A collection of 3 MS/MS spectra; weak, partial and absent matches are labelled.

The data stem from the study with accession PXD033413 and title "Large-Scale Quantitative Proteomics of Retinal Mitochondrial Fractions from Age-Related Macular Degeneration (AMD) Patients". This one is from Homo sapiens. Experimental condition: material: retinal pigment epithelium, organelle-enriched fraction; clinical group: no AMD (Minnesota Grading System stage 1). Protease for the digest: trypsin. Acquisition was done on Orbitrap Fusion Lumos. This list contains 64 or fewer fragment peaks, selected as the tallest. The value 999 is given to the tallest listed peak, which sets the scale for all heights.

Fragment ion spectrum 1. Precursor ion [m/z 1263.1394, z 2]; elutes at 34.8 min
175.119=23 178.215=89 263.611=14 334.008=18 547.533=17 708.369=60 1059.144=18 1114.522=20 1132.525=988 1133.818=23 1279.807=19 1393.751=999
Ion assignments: none
Best candidate: unknown

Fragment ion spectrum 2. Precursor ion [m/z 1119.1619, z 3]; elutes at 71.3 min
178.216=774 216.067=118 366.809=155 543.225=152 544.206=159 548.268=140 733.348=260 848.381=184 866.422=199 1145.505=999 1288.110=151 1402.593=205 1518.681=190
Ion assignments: 548.268 [y5+]; 733.348 [y7+]; 848.381 [y8+]; 1145.505 [y11+]; 1402.593 [y13+]; 543.225 [b5-H2O+]; 544.206 [b5-NH3+]
Best candidate: QTMAEVFEKEQSIC(cam)AAEEQPAEDGQGETNK selected as M+1
ID confidence: low, 60%

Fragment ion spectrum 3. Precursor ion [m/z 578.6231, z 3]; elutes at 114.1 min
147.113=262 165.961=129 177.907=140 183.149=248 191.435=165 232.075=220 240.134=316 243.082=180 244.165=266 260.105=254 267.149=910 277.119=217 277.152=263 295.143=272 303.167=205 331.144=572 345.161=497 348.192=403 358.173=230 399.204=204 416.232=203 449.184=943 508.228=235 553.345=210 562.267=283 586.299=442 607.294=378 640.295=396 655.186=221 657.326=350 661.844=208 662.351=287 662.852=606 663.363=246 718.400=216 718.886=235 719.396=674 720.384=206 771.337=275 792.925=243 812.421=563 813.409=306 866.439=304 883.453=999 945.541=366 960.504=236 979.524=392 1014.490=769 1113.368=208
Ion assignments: 147.113 [y1+]; 244.165 [y2+]; 812.421 [y8+]; 883.453 [y9+]; 1014.490 [y10+]; 260.105 [b2+]; 331.144 [b3+]; 607.294 [b5+]; 720.384 [b6+]; 866.439 [y9-NH3+]; 345.161 [int. C(cam)AL]; 348.192 [int. ALY]
Best candidate: VC(cam)ALYIMAGTVD(-h2o)DVPK
ID confidence: very low, 35%
Other candidates: VC(cam)ALYIMAGTVDD(-h2o)VPK (very low, 35%); VC(cam)ALYIMAGT(-h2o)VDDVPK (very low, 15%)
These differ only in where the modification sits.